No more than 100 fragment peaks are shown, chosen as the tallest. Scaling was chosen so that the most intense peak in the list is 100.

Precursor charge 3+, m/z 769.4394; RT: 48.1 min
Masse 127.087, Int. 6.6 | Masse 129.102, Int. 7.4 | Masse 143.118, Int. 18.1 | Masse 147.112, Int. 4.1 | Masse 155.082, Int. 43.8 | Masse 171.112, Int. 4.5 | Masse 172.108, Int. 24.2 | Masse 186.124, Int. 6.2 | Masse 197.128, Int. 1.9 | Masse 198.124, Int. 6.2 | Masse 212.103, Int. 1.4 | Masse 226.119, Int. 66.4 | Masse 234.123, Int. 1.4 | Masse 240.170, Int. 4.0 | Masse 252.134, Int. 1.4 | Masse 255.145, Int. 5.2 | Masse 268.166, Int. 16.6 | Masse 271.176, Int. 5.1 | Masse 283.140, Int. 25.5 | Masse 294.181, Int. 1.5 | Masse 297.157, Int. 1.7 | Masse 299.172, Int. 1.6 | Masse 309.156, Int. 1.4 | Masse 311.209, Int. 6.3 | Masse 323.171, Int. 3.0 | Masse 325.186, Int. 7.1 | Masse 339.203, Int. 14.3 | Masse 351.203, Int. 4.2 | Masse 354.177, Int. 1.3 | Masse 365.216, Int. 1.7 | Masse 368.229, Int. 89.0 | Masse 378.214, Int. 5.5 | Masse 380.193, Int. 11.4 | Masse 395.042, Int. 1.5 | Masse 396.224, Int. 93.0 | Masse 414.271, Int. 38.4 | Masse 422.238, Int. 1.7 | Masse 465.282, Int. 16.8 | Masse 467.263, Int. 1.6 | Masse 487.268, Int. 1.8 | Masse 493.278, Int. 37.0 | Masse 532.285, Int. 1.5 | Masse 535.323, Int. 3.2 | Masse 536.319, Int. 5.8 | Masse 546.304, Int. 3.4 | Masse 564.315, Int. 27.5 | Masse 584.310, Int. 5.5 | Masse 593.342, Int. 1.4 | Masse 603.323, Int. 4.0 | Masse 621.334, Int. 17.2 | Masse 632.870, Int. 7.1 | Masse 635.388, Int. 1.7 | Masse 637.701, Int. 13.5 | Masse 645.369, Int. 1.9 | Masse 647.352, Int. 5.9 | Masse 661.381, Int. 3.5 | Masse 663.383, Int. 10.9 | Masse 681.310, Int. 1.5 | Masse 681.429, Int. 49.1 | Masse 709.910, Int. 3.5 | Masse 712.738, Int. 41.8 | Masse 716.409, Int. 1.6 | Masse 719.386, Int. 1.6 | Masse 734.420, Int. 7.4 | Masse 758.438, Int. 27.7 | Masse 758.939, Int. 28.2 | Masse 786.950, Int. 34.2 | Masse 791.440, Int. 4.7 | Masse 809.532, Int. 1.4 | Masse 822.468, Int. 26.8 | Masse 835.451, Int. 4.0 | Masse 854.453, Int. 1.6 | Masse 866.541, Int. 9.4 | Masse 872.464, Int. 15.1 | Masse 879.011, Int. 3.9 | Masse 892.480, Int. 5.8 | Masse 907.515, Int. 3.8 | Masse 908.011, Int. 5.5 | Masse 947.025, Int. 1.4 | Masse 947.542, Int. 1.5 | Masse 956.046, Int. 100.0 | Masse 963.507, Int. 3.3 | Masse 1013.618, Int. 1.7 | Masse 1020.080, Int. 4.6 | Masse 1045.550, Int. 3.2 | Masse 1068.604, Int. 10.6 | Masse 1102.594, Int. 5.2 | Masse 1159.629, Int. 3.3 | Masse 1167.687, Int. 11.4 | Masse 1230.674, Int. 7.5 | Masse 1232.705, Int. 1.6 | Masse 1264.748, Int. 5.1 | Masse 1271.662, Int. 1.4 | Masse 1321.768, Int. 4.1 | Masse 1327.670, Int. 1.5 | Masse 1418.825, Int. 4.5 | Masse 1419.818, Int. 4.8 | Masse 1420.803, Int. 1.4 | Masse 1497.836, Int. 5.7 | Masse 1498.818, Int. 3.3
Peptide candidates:
1. GLPGAPGIAGPPGPPGFGKPGLPGLK, 0.99
PTMs: none; Calculated monoisotopic mass: 2305.2947 Da; Protein: Collagen alpha-1(X) chain (COL10A1, Q03692); Measured neutral mass: 2305.296 Da; Stretches of unproven order: G1-L2, P15-G16, P20-L22, P23-L25
Assignments:
147.112  y1 +K
414.271  y4 +PGL
681.429  y7 +PGL
809.532  y8 +K
866.541  y9 +G
1013.618  y10 +F
1167.687  y12 +PG
1264.748  y13 +P
632.870  y13^2
1321.768  y14 +G
661.381  y14^2
1418.825  y15 +P
709.910  y15^2
758.438  y16^2 +P
786.950  y17^2 +G
822.468  y18^2 +A
879.011  y19^2 +I
907.515  y20^2 +G
956.046  y21^2 +P
1020.080  y23^2 +GA
1068.604  y24^2 +P
712.738  y24^3
171.112  b2 +GL
268.166  b3 +P
325.186  b4 +G
396.224  b5 +A
493.278  b6 +P
663.383  b8 +GI
734.420  b9 +A
791.440  b10 +G
947.025  b22^2
129.102  y1-H2O
947.542  y21-NH3^2
378.214  b5-H2O
532.285  b7-H2O
645.369  b8-H2O
716.409  b9-H2O
143.118  a2
240.170  a3
368.229  a5
465.282  a6
635.388  a8
127.087  int PG-CO
155.082  int PG
186.124  int GK
226.119  int PGA
252.134  int GPP
283.140  int GAPG
299.172  int GIAG
309.156  int GPPG
323.171  int PGAP
339.203  int LPGA
365.216  int PGLP
380.193  int PGAPG
422.238  int PGLPG
487.268  int PGFGK
535.323  int PGLPGL
758.939  y16^2 isotope
908.011  y20^2 isotope
1419.818  y15 isotope

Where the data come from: Taxon: Homo sapiens. Cleavage enzyme: trypsin. Frag. method: HCD.